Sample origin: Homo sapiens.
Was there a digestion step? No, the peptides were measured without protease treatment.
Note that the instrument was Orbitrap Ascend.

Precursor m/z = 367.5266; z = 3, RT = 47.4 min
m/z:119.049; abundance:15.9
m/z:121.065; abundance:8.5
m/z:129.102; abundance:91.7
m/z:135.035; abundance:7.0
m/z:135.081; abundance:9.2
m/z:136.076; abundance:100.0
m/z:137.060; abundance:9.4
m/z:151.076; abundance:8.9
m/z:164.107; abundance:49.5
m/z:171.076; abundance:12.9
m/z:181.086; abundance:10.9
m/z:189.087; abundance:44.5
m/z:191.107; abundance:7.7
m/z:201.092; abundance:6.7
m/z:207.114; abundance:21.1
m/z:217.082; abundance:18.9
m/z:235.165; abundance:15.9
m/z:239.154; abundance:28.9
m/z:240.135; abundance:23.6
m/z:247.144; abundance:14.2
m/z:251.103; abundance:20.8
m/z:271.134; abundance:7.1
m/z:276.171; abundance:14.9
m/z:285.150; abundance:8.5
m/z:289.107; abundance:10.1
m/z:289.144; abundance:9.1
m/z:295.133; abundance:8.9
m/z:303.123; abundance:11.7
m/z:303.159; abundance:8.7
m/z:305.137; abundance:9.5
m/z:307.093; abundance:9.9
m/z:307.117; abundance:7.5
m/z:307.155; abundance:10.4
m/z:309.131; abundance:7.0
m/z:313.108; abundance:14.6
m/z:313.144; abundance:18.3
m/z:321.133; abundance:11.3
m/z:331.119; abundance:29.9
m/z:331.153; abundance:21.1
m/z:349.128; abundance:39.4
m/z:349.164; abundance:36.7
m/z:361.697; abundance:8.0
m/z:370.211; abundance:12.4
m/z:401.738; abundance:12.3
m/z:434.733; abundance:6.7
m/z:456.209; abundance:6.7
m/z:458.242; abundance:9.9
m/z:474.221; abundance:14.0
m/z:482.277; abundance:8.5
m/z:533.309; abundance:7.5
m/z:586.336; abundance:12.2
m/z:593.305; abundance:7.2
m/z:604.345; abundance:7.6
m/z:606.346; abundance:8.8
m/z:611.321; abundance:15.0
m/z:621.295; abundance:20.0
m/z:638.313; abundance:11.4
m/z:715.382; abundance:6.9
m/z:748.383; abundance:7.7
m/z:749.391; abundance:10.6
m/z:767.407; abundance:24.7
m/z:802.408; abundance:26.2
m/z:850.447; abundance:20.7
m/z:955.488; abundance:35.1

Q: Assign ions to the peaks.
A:
136.076	Y immonium
189.087	a2
217.082	b2
456.209	b4-H2O
474.221	b4
533.309	internal-KEFK
621.295	b5
749.391	b6
802.408	b7-H2O

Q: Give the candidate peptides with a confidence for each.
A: SEKEFKAYV [95%]

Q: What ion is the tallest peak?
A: m/z: 136.076 | Ion: Y immonium | Description: the immonium ion of tyrosine

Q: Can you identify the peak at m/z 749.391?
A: Ion b6 is the peak at m/z 749.391: the first 6 residues (SEKEFK), charge 1+.

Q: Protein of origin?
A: Chromodomain-helicase-DNA-binding protein 4 (CHD4, Q14839), residues 1452 to 1460.

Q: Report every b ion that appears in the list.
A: b2, b4, b5 and b6.